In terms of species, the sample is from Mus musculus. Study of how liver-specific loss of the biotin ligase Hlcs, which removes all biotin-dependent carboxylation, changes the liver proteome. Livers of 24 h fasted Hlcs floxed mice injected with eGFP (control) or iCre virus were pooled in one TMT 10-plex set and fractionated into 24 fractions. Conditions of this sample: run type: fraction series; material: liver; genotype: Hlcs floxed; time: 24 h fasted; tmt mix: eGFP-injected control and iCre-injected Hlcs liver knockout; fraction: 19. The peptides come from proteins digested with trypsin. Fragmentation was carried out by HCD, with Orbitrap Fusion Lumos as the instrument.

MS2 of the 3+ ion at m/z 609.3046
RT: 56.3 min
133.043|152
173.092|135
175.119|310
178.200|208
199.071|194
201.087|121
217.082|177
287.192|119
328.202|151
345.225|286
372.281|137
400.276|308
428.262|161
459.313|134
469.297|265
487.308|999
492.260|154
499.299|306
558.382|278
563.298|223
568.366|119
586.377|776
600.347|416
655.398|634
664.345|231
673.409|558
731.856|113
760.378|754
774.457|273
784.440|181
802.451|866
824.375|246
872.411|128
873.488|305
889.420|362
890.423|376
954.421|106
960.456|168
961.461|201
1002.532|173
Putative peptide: [TMT6plex]-GLSVSEAEC[Carbamidomethyl]TAM[Oxidation]GLR
Match probability: 0.99
Modified residues: a TMT 6/10/11-plex tag on the N-terminus, carbamidomethylation on C9 and oxidation on M12
Chemical formula: C71[13C]4H129N20[15N]O27S2
Theoretical neutral mass: 1824.8913 Da
Explained intensity: 95%
Cleavages seen: 13 of 14
Source protein: Mitochondrial amidoxime-reducing component 1 (Mtarc1, Q9CW42)
Position in protein: 74-88
Taxon: Mus musculus
Neutral mass: 1824.892 Da
Ions assigned: 133.043 is immonium C(cam); 173.092 is TA internal; 175.119 is y1; 199.071 is SE-H2O internal; 201.087 is EA internal; 217.082 is SE internal; 287.192 is b1; 328.202 is y3-NH3; 345.225 is y3; 372.281 is a2; 400.276 is b2; 428.262 is y4-CH4SO; 459.313 is a3; 469.297 is b3-H2O; 487.308 is b3; 492.260 is y4; 499.299 is y5-CH4SO; 558.382 is a4; 563.298 is y5; 568.366 is b4-H2O; 586.377 is b4; 600.347 is y6-CH4SO; 655.398 is b5-H2O; 664.345 is y6; 673.409 is b5; 760.378 is y7-CH4SO; 774.457 is a6; 784.440 is b6-H2O; 802.451 is b6; 824.375 is y7; 873.488 is b7; 889.420 is y8-CH4SO; 890.423 is y8-CH4SO iso1; 960.456 is y9-CH4SO; 961.461 is y9-CH4SO iso1; 1002.532 is b8